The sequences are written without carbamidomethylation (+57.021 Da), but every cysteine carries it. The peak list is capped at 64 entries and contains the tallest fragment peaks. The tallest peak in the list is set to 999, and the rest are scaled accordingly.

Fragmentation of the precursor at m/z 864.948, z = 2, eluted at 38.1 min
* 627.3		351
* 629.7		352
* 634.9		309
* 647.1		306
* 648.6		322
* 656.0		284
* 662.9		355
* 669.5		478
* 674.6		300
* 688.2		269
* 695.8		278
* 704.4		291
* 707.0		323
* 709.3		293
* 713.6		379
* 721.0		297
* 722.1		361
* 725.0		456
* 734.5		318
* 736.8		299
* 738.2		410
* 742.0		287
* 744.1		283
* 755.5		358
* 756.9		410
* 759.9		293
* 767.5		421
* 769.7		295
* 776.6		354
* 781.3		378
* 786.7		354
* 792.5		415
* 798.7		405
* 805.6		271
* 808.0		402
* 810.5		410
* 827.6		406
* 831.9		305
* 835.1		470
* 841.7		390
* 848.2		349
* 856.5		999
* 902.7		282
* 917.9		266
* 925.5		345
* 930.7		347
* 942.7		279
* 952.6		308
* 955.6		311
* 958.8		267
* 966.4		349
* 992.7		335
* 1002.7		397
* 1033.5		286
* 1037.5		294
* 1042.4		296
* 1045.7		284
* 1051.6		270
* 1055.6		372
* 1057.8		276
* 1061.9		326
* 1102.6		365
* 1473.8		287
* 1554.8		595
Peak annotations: b5 = 627.3; y5 = 674.6; b7 = 827.6; y7 = 902.7; b9-H2O = 1037.5; b9 = 1055.6; y9 = 1102.6; y12 = 1473.8; b13 = 1554.8
Rank 1: VRELEAEVENEQKR
Certainty: probable, 90%
Calculated monoisotopic mass: 1727.8802 Da
Matched intensity: 14%
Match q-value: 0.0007
Precursor neutral mass: 1727.881 Da
Stretches of unproven order: V1-R2, E3-E5, A6-E7, V8-E9, N10-K13

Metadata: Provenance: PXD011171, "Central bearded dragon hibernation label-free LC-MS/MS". Species sampled: Pogona vitticeps. The protein sample was treated with trypsin for digestion. Mass spectrometer: Orbitrap Fusion Lumos. Expect fragment mass errors of up to 0.5 m/z.